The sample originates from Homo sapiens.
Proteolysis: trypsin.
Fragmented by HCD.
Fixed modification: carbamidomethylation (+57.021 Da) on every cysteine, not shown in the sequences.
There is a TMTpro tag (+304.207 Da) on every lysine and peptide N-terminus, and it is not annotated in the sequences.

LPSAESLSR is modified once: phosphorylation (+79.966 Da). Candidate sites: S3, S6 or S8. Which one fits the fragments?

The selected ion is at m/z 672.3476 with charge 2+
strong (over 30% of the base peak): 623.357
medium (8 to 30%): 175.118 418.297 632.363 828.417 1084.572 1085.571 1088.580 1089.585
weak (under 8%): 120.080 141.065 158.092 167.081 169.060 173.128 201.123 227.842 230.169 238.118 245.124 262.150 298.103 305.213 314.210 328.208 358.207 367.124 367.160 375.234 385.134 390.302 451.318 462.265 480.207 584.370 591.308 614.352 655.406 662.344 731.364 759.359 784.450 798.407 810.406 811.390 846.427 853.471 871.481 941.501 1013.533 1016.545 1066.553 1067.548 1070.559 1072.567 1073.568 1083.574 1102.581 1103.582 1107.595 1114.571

Modification site S3, peptide LPS(+79.97)AESLSR. S3 accounts for y4 at 462.265, y5 at 591.308 and y6 at 662.344, which S6 cannot do. y2 at 262.150, y4 at 462.265 and y6 at 662.344 can be matched with the modification on S3, but not with it on S8.

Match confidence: firm, 99%
Peak assignments:
158.09,y1-NH3
173.13,int. SL-CO
175.12,y1
201.12,int. SL
245.12,y2-NH3
262.15,y2
305.21,intact tag
358.21,y3-NH3
375.23,y3
390.30,a1
418.30,b1
462.27,y4
584.37,b3-H3PO4
591.31,y5
623.36,precursor-H3PO4++
655.41,b4-H3PO4
662.34,y6
731.36,y7-H3PO4
784.45,b5-H3PO4
828.42,y8-H3PO4
871.48,b6-H3PO4